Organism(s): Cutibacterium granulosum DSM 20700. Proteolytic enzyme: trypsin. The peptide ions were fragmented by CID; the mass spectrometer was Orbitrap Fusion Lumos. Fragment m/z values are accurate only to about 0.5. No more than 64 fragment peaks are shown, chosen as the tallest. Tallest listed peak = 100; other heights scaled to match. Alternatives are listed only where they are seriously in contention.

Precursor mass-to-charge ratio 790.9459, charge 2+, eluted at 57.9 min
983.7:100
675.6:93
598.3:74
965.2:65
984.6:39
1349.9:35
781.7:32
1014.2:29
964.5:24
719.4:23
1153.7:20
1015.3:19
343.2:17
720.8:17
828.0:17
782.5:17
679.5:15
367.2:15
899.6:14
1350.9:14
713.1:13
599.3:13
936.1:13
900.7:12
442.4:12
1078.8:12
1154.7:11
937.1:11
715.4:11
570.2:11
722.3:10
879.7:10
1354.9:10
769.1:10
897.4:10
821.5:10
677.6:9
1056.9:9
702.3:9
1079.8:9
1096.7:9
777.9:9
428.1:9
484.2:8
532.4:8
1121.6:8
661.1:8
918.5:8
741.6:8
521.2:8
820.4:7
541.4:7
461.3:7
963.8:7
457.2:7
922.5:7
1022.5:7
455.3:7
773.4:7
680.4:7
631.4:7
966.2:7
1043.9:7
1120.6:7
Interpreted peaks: 343.2 is y3-NH3+ | 428.1 is b4+ | 457.2 is a5+ | 461.3 is y4+ | 532.4 is y5+ | 570.2 is a6+ | 598.3 is b6+ | 599.3 is b6+ M+1 | 631.4 is y6+ | 675.6 is y14++ | 702.3 is y7+ | 773.4 is y8+ | 781.7 is parent-H2O++ | 879.7 is b9+ | 922.5 is a10+ | 983.7 is y10+ | 984.6 is y10+ M+1 | 1078.8 is y11-H2O+ | 1079.8 is y11-H2O+ M+1 | 1096.7 is y11+ | 1120.6 is b12+ | 1153.7 is y12+ | 1154.7 is y12+ M+1 | 1349.9 is y14+ | 1350.9 is y14+ M+1
Best match: AC[+57.0215]PVGIPLAAVATVNK, probability 99%
Formula: C70H121N19O20S
Calculated monoisotopic mass: 1579.8756 Da
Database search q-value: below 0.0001
Order not shown by the fragments: A1-C2, P3-V4, P7-L8, T13-K16